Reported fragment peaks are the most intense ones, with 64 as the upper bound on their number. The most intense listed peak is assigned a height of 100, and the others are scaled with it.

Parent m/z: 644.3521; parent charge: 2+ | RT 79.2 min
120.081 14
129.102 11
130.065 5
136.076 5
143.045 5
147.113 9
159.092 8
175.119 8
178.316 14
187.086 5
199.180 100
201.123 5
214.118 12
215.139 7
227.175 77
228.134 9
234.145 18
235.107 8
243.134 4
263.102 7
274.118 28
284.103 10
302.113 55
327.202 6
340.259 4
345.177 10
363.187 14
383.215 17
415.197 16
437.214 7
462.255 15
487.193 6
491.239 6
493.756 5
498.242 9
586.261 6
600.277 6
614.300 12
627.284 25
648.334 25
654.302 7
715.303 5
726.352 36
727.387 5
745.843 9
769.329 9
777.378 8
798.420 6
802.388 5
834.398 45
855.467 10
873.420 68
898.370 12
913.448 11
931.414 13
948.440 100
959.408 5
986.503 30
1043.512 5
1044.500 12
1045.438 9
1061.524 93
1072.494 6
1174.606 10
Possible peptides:
  LLINGEWVESK	0.99
Molecular formula: C59H94N14O18
Monoisotopic mass: 1286.6871 Da
Precursor mass error: +2.0 ppm
Bonds covered: 10 of 10
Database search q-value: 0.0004
Order not shown by the fragments: none
Assigned peaks:
199.180: a2
948.440: y8
1061.524: y9
227.175: b2
834.398: y7
648.334: y5
234.145: y2
415.197: int(EWV)
462.255: y4
363.187: y3
931.414: y8-NH3
1044.500: y9-NH3
129.102: y1-H2O
345.177: y3-H2O
1174.606: y10
228.134: int(IN)
147.113: y1
777.378: y6
159.092: imm. W
487.193: int(NGEW)
1043.512: y9-H2O
340.259: b3

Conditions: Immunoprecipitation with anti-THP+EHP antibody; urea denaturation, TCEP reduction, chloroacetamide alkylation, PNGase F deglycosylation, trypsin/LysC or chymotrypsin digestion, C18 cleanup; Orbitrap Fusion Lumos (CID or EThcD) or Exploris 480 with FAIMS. The digesting enzyme was trypsin. The peptide ions were fragmented by HCD.